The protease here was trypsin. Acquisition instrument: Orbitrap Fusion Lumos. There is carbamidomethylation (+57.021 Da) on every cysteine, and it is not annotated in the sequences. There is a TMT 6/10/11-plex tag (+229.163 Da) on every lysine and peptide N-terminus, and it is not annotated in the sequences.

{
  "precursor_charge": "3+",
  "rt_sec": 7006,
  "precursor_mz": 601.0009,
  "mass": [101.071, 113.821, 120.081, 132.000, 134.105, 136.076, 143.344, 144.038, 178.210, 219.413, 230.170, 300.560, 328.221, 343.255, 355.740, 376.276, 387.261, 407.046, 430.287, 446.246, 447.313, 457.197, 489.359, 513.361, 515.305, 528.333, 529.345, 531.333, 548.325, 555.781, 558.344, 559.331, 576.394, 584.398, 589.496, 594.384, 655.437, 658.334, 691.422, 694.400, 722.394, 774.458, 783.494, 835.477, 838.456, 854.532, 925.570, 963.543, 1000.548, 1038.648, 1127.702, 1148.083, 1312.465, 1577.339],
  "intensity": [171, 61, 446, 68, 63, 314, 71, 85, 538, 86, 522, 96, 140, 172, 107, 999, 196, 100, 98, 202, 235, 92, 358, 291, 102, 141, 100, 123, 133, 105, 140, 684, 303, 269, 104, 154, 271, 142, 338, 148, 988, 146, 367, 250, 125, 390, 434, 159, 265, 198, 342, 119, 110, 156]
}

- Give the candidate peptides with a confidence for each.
  * N[Deamidated]TLYLQM[Oxidation]DSLK	secure

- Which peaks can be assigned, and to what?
  376.276 y1
722.394 b4
559.331 b3
230.170 cleaved tag
489.359 y2
691.422 y4
136.076 immonium Y
576.394 y3
835.477 b5
446.246 b2
101.071 immonium Q
963.543 b6
694.400 a4
774.458 y5-CH4SO
838.456 y5
531.333 a3

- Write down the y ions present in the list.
  y1, y2, y3, y4 and y5.